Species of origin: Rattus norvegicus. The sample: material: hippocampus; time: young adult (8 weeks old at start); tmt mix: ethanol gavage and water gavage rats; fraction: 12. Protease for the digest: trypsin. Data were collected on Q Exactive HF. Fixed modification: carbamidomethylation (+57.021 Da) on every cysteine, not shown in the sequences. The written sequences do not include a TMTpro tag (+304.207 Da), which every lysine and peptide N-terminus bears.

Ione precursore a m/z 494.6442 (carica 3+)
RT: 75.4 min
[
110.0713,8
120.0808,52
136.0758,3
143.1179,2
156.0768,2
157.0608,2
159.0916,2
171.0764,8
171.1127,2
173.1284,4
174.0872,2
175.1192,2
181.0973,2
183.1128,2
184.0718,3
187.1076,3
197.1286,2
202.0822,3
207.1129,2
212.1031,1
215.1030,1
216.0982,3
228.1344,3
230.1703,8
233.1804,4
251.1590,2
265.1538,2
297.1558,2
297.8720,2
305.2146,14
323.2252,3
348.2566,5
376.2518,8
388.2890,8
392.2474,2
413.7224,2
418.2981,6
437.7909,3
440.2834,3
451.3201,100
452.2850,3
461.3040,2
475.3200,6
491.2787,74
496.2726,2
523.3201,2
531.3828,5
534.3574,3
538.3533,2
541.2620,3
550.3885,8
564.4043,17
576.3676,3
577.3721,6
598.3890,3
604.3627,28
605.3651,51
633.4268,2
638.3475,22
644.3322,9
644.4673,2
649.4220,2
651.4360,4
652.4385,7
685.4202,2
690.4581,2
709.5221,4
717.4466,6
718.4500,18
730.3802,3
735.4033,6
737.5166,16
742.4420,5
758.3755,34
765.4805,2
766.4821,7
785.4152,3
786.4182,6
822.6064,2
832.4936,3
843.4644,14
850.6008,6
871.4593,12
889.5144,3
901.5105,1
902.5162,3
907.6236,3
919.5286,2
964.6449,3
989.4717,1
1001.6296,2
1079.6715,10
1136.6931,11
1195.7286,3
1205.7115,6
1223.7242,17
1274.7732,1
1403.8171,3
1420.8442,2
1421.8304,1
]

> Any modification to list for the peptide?
No modification to report.

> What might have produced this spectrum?
ADIINSLK
Estimated probability: 99%
Lower-ranked matches: none

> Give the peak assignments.
m/z 451.3201: y1
m/z 564.4043: y2
m/z 651.4360: y3
m/z 765.4805: y4
m/z 376.2518: b1
m/z 491.2787: b2
m/z 604.3627: b3
m/z 717.4466: b4
m/z 633.4268: y3-H2O
m/z 348.2566: a1
m/z 576.3676: a3
m/z 305.2146: tag ion

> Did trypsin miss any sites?
No, none.